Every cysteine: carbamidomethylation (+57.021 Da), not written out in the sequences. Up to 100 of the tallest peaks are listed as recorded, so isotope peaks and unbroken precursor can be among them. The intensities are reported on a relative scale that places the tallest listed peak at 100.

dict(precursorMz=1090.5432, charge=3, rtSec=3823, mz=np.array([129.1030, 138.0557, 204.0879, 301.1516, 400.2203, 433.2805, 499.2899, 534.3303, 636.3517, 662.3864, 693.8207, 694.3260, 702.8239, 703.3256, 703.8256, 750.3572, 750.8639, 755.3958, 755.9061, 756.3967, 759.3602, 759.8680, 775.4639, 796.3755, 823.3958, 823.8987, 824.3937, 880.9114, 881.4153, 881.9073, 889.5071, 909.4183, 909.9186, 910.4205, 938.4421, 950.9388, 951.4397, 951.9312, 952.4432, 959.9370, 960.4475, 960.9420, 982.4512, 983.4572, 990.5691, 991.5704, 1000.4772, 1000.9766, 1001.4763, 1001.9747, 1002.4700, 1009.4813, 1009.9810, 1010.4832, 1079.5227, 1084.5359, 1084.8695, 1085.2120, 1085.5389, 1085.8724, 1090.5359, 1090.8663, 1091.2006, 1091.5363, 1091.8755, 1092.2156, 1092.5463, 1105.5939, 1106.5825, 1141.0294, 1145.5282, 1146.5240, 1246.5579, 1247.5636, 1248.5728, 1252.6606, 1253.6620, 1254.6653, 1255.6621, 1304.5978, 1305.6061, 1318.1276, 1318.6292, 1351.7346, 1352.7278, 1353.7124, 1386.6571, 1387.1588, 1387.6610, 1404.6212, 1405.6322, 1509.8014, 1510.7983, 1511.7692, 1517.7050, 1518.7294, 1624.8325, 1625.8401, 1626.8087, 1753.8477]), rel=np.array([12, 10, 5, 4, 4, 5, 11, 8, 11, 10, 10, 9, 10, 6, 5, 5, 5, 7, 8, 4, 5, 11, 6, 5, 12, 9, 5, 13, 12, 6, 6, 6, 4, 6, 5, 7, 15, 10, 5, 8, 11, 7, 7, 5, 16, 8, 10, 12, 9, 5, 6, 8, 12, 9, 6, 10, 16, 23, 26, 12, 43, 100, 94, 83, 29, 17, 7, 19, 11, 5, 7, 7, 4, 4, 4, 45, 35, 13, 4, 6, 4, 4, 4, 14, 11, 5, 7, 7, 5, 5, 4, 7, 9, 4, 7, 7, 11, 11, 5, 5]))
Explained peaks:
mz,ion
129.1030,y1-18
301.1516,b3
400.2203,b4
433.2805,y4
499.2899,b5
534.3303,y5
636.3517,b6
662.3864,y6
693.8207,b12-18^2+
694.3260,b12-18^2+ iso1
702.8239,b12^2+
703.3256,b12^2+ iso1
703.8256,b12^2+ iso2
750.3572,b13-18^2+
750.8639,b13-18^2+ iso1
755.3958,y14^2+
759.3602,b13^2+
775.4639,y7
796.3755,b7
823.3958,b14^2+
823.8987,b14^2+ iso1
824.3937,b14^2+ iso2
880.9114,b15^2+
881.4153,b15^2+ iso1
889.5071,y8
909.4183,b16^2+
909.9186,b16^2+ iso1
910.4205,b16^2+ iso2
950.9388,b17-18^2+
951.4397,b17-17^2+
959.9370,b17^2+
982.4512,b8
983.4572,b8 iso1
990.5691,y9
991.5704,y9 iso1
1000.4772,b18-18^2+
1000.9766,b18-18^2+ iso1
1001.4763,b18-18^2+ iso2
1001.9747,b18-18^2+ iso3
1009.4813,b18^2+
1009.9810,b18^2+ iso1
1010.4832,b18^2+ iso2
1084.5359,parent-18^3+
1084.8695,parent-18^3+ iso1
1085.2120,parent-18^3+ iso2
1085.5389,parent-18^3+ iso3
1090.5359,parent^3+
1090.8663,parent^3+ iso1
1091.2006,parent^3+ iso2
1091.5363,parent^3+ iso3
1105.5939,y10
1145.5282,b9
1146.5240,b9 iso1
1246.5579,b10
1247.5636,b10 iso1
1248.5728,b10 iso2
1252.6606,y11
1253.6620,y11 iso1
1254.6653,y11 iso2
1255.6621,y11 iso3
1304.5978,b23^2+
1351.7346,y12
1352.7278,y12 iso1
1386.6571,b12-18
1387.6610,b12-18 iso1
1404.6212,b12
1405.6322,b12 iso1
1509.8014,y14
1510.7983,y14 iso1
1517.7050,b13
1624.8325,y15
1625.8401,y15 iso1
Top candidate: KGDVVHCWYTGTLQDGTVFDTNIQTSAKK - very strong
Calculated mass: 3268.5823 Da
Precursor error: +7.8 ppm
Explained intensity: 82%
Backbone bonds with an ion: 22 of 28
From protein: Peptidyl-prolyl cis-trans isomerase FKBP3 (FKBP3, Q00688)
Residues: 127-155
Organism: Homo sapiens

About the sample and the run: The biological source of the sample is Homo sapiens. Experimental condition: extract: whole proteome; method: triplex SILAC (light/medium/heavy), basic reversed-phase fractionation, Q Exactive; silac mix: light DMSO, medium lenalidomide 1 uM, heavy lenalidomide 10 uM; fraction: 15. Protease used: trypsin. Spectra were acquired by HCD fragmentation.